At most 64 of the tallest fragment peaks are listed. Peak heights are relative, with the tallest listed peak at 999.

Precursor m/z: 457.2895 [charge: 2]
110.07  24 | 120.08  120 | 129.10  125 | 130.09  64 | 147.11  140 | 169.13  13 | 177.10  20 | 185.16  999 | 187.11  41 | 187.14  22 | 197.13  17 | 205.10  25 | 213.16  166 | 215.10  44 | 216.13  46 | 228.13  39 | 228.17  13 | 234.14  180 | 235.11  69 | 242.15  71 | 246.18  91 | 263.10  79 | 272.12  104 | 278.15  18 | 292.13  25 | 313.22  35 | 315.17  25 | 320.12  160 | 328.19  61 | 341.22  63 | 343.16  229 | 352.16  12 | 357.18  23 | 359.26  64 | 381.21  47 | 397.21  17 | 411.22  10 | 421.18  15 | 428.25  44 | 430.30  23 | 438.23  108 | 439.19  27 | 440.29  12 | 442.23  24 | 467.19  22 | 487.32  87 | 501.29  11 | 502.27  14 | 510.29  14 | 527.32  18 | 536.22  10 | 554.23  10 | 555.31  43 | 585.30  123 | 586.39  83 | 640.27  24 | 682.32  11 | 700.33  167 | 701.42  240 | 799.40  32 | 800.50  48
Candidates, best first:
1. LVDVGALVK, probability 0.99
Molecular formula: C42H76N10O12 | Intensity explained: 62%
Interpreted peaks: {"147.11": "y1 +K", "246.18": "y2 +V", "359.26": "y3 +L", "430.30": "y4 +A", "487.32": "y5 +G", "586.39": "y6 +V", "701.42": "y7 +D", "213.16": "b2 +LV", "328.19": "b3 +D", "555.31": "b6 +VGA", "129.10": "y1-H2O", "130.09": "y1-NH3", "228.17": "y2-H2O", "185.16": "a2", "527.32": "a6", "187.11": "int. VD-CO", "215.10": "int. VD", "228.13": "int. VGA", "242.15": "int. GAL", "272.12": "int. DVG", "341.22": "int. VGAL", "343.16": "int. DVGA"}

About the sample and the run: Organisms in this study: Spodoptera frugiperda and Trichoplusia ni. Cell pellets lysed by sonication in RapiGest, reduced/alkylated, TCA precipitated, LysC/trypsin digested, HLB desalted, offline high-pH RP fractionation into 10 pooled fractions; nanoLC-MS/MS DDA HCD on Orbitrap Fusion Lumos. Experimental condition: strain: Sf21; material: cells; extract: tryptic peptides, high pH reversed-phase prefractionated; method: MaxQuant Andromeda peak list, HCD FTMS. The peptides result from digestion with trypsin. Processing: isotope clusters collapsed and converted to charge 1; other peaks left as measured.